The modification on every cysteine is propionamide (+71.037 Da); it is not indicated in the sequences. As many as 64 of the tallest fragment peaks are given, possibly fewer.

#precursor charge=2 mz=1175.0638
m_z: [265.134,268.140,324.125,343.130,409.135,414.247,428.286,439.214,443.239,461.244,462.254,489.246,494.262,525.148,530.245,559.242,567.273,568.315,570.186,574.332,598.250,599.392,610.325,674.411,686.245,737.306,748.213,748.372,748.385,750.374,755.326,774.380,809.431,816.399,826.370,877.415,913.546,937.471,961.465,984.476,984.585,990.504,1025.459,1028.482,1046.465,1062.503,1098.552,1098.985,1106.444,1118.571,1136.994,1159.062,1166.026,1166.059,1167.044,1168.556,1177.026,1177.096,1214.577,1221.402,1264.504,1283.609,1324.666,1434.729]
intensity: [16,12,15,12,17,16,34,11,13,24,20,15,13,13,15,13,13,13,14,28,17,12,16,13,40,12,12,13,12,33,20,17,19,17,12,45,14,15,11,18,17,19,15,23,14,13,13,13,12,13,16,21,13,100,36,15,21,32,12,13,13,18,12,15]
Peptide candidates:
* QPWYQLSNNEVIECITQGR, 0.90
Monoisotopic mass: 2348.1219 Da
Neutral mass: 2348.113 Da
Order not fixed by the main ion series: Q1-P2, W3-L6, S7-V11, T16-R19
Fragment annotation:
461.24: y4
574.33: y5
748.37: y6
816.40: b6
877.42: y7
990.50: y8
1062.50: y17²⁺
1166.06: precursor-H2O²⁺

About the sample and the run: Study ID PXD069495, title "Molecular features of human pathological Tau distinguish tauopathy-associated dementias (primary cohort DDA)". Sample source (organism): Homo sapiens. Sample details: material: cerebral cortex; clinical group: chronic traumatic encephalopathy; extract: sarkosyl-insoluble fraction. Cleaved with trypsin. Note that the instrument was timsTOF Pro.